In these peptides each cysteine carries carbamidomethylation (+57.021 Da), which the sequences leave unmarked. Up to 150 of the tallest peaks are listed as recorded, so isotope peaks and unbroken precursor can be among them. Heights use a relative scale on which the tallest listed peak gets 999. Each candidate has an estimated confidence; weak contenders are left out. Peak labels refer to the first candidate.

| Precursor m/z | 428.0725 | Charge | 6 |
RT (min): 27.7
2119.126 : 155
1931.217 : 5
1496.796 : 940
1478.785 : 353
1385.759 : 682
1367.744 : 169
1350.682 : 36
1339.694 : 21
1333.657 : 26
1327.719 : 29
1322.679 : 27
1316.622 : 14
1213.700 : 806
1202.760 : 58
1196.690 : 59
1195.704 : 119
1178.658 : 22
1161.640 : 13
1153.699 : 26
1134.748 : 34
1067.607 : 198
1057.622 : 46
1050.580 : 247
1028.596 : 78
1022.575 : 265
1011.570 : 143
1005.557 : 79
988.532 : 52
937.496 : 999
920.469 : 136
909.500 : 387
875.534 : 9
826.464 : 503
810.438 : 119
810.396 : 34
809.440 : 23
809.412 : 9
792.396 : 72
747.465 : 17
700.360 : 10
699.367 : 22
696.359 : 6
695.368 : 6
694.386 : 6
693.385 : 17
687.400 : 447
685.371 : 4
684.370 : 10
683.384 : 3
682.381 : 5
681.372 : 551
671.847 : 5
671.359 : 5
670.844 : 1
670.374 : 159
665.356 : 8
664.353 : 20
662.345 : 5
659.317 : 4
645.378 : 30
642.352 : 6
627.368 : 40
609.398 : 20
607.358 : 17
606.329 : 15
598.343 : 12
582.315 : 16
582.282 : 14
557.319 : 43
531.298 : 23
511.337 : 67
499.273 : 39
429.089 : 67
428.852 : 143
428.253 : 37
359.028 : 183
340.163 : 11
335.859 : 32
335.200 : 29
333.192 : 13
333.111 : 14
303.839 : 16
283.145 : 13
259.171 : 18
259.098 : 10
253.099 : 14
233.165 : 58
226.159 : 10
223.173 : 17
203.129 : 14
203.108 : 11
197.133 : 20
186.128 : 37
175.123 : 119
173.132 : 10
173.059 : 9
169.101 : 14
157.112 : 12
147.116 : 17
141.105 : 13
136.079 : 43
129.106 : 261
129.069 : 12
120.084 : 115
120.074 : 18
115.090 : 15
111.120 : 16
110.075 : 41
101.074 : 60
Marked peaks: 335.200 y5-H2O^2, 499.273 internal DRRA, 531.298 y4, 607.358 y10^2, 664.353 b6-NH3, 665.356 b6-NH3 iso1, 670.374 y5-NH3, 681.372 b6, 682.381 b6 iso1, 683.384 b6 iso2, 684.370 y12-H2O^2, 687.400 y5, 693.385 y12^2, 809.440 b7, 909.500 a8, 920.469 b8-NH3, 937.496 b8, 1011.570 y8-NH3, 1028.596 y8, 1050.580 b9, 1195.704 y10-H2O, 1196.690 y10-NH3, 1213.700 y10, 1333.657 b12-NH3, 1350.682 b12, 1367.744 y12-H2O, 1385.759 y12, 1496.796 y13-NH3
What it could be:
#1 VGRRPDQQLQGDGKLIDRRAER | 90%
Modified residues: none
Calculated mass: 2562.3851 Da
Matched intensity: 61%
Protein: SERPINE1 mRNA-binding protein 1 (Serbp1, Q9CY58)
Protein positions: 109-130
Observed mass: 2562.391 Da

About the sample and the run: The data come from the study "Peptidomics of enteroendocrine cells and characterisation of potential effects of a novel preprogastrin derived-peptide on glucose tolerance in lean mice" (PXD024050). Sample species: Mus musculus. The analysis was done without digesting the sample with a protease. Source instrument: Q Exactive.